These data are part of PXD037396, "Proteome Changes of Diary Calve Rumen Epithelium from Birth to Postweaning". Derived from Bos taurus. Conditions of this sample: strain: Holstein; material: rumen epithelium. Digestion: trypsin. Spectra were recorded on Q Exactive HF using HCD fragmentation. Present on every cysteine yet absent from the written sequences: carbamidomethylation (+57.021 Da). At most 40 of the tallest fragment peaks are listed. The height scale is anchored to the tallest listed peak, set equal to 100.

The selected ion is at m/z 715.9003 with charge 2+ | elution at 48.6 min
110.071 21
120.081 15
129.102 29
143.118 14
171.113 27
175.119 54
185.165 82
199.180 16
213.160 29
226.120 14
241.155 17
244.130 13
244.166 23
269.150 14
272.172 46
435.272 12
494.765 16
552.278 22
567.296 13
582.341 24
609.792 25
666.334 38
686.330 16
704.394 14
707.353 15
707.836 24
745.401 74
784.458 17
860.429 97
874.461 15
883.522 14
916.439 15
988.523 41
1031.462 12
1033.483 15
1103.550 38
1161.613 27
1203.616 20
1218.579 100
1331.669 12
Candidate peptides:
- VAVDYVEGILQPK - probable
Mods: none
Precursor error: +3.0 ppm
Share of listed intensity explained: 13%
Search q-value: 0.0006
Residues the ladder does not order: V1-A2, D4-Y5, E7-Q11, P12-K13
Peak assignments: [(244.166, "y_2"), (784.458, "y_7"), (883.522, "y_8"), (1161.613, "y_10"), (171.113, "b_2"), (129.102, "y_1-H2O"), (143.118, "a_2")]